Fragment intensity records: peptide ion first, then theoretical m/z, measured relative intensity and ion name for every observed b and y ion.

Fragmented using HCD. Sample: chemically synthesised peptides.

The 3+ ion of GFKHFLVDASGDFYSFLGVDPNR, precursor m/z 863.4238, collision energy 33
175.119	12	y1
386.215	100	y3
501.242	12	y4
551.788	5	b10^2+
600.310	6	y5
617.319	6	b5
637.812	16	b12^2+
657.331	64	y6
711.346	6	b13^2+
770.416	27	y7
829.472	7	b7
836.394	4	b15^2+
917.484	19	y8
944.499	8	b8
1004.516	30	y9
1015.536	8	b9
1167.579	12	y10
1274.616	7	b12

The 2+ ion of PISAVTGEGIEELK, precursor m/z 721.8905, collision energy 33
147.113	16	y1
211.144	60	b2
260.197	14	y2
298.176	39	b3
369.213	48	b4
389.239	9	y3
468.282	17	b5
518.282	16	y4
569.329	4	b6
626.351	2	b7
631.366	5	y5
688.388	20	y6
755.393	4	b8
812.415	5	b9
817.430	9	y7
874.452	35	y8
975.499	71	y9
1074.568	28	y10
1145.605	21	y11
1183.584	3	b12
1232.637	100	y12
1345.721	11	y13

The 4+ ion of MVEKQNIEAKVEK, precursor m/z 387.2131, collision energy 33
147.113	92	y1
188.116	3	y3^2+
231.116	20	b2
252.163	7	y4^2+
276.155	73	y2
287.682	35	y5^2+
352.203	5	y6^2+
360.159	3	b3
375.224	100	y3
396.231	5	y10^3+
408.745	10	y7^2+
465.766	5	y8^2+
472.268	5	y12^3+
503.319	38	y4
529.796	5	y9^2+
574.356	83	y5
593.843	24	y10^2+
616.312	3	b5
658.364	13	y11^2+
703.398	78	y6
730.355	5	b6
816.483	15	y7
930.525	16	y8
1058.584	7	y9

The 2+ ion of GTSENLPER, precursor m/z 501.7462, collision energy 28
159.076	19	b2
175.119	9	y1
246.108	1	b3
304.162	4	y2
314.674	1	y5^2+
375.151	2	b4
379.196	1	y6^2+
401.214	100	y3
422.712	10	y7^2+
473.235	2	y8^2+
489.194	2	b5
514.298	28	y4
602.278	6	b6
628.341	55	y5
757.384	22	y6
844.416	55	y7

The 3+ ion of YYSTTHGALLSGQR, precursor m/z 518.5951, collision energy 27
175.119	1	y1
224.119	1	y4^2+
280.661	1	y5^2+
303.178	1	y2
327.134	7	b2
337.203	1	y6^2+
360.199	5	y3
414.166	1	b3
441.193	1	b8^2+
447.231	16	y4
469.762	12	y9^2+
497.735	1	b9^2+
520.286	7	y10^2+
560.315	9	y5
570.810	6	y11^2+
597.793	1	b11^2+
614.326	100	y12^2+
673.399	4	y6
695.857	39	y13^2+
744.436	3	y7
801.458	13	y8
881.379	2	b8
938.517	3	y9
994.463	3	b9
1039.564	1	y10
1107.547	1	b10
1140.612	1	y11

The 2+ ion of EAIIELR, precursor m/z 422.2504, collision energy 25
175.119	6	y1
201.087	19	b2
265.668	15	y4^2+
288.203	24	y2
314.171	6	b3
322.211	17	y5^2+
357.729	1	y6^2+
417.246	93	y3
427.255	1	b4
530.330	100	y4
643.414	32	y5
714.451	3	y6

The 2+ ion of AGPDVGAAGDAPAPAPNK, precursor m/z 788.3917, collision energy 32
147.113	19	y1
226.119	26	b3
341.146	50	b4
358.208	70	y3
440.214	23	b5
497.235	13	b6
526.298	94	y5
568.273	24	b7
618.323	52	y14^2+
694.388	47	y7
724.362	22	y16^2+
765.425	46	y8
811.358	12	b10
880.452	12	y9
937.474	44	y10
1008.511	67	y11
1079.548	27	y12
1136.569	100	y13
1350.665	10	y15

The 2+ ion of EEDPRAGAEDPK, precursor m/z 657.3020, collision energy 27
147.113	2	y1
244.166	100	y2
259.092	1	b2
359.193	1	y3
374.119	1	b3
470.746	57	y9^2+
488.235	1	y4
528.259	2	y10^2+
592.781	1	y11^2+
616.294	1	y6
627.273	1	b5
687.331	1	y7
826.369	1	b8
940.485	2	y9
955.412	2	b9
1070.438	68	b10

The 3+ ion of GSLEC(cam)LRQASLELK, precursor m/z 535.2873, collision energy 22
145.061	11	b2
147.113	2	y1
258.145	3	b3
260.197	6	y2
387.187	4	b4
389.239	1	y3
394.729	1	y7^2+
408.705	6	b7^2+
472.780	8	y8^2+
502.324	2	y4
508.253	3	b9^2+
547.218	1	b5
551.769	1	b10^2+
589.356	7	y5
608.311	1	b11^2+
609.337	46	y10^2+
660.393	3	y6
672.832	2	b12^2+
673.858	100	y11^2+
730.401	61	y12^2+
773.917	1	y13^2+
788.451	5	y7
816.403	1	b7

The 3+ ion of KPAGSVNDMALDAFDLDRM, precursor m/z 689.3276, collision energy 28
150.058	9	y1
226.155	2	b2
297.192	3	b3
306.159	16	y2
385.196	20	b8^2+
398.687	9	y6^2+
421.186	19	y3
441.246	3	b5
450.716	11	b9^2+
486.234	27	b10^2+
534.270	42	y4
540.314	7	b6
542.776	11	b11^2+
548.261	6	y9^2+
600.290	50	b12^2+
635.808	14	b13^2+
649.297	85	y5
649.299	85	y11^2+
654.357	5	b7
769.384	41	b8
796.366	98	y6
867.403	58	y7
900.424	29	b9
958.962	12	b18^2+
971.461	99	b10
982.430	100	y8
1084.546	13	b11
1095.514	28	y9
1166.551	15	y10
1199.573	8	b12
1270.610	9	b13

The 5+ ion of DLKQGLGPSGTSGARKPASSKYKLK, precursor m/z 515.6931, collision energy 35
147.113	87	y1
229.118	13	b2
243.140	6	b4^2+
260.197	19	y2
357.213	8	b3
388.292	6	y3
427.261	12	y7^2+
485.272	16	b4
507.635	8	y14^3+
541.318	10	y15^3+
542.293	51	b5
551.355	16	y4
560.325	41	y16^3+
589.336	100	y17^3+
621.686	55	y18^3+
640.694	22	y19^3+
712.399	13	b7
717.433	20	y13^2+
760.949	42	y14^2+
839.984	34	y16^2+
883.500	38	y17^2+

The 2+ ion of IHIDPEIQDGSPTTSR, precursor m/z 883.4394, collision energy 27
175.119	2	y1
251.150	87	b2
262.151	2	y2
363.199	1	y3
364.234	46	b3
479.261	71	b4
561.299	11	y5
576.314	1	b5
644.312	8	y12^2+
648.331	2	y6
705.353	27	y7
705.357	27	b6
758.368	2	y14^2+
818.441	9	b7
820.380	8	y8
826.897	44	y15^2+
946.499	3	b8
948.438	16	y9
1061.522	14	y10
1061.526	14	b9
1190.565	4	y11
1205.580	5	b11
1287.618	100	y12
1402.645	49	y13
1515.729	51	y14
1591.760	1	b15

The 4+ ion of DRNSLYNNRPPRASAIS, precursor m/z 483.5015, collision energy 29
106.050	42	y1
219.134	1	y2
237.109	2	b4^2+
272.135	1	b2
293.651	1	b5^2+
386.178	3	b3
449.237	1	y12^3+
473.210	19	b4
495.255	1	b12^3+
534.799	2	y10^2+
547.945	6	b14^3+
567.276	3	b9^2+
571.624	100	b15^3+
586.294	11	b5
591.821	23	y11^2+
609.319	85	b16^3+
673.352	34	y12^2+
729.894	1	y13^2+
749.358	1	b6
798.447	1	y8
821.414	1	b14^2+
856.932	2	b15^2+

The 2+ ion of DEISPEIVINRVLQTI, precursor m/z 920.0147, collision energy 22
132.102	4	y1
233.150	26	y2
245.077	37	b2
358.161	38	b3
361.208	47	y3
445.193	70	b4
474.292	20	y4
573.361	6	y5
633.838	4	b11^2+
671.288	9	b6
683.372	12	b12^2+
697.922	100	y12^2+
729.462	14	y6
739.914	13	b13^2+
741.438	27	y13^2+
784.372	20	b7
803.944	64	b14^2+
843.505	32	y7
854.467	71	b15^2+
883.441	30	b8
956.589	52	y8
996.525	11	b9
1055.657	53	y9
1168.741	11	y10
1266.669	7	b11
1297.784	5	y11
1365.737	23	b12
1394.837	65	y12
1478.821	40	b13
1481.869	21	y13
1606.880	6	b14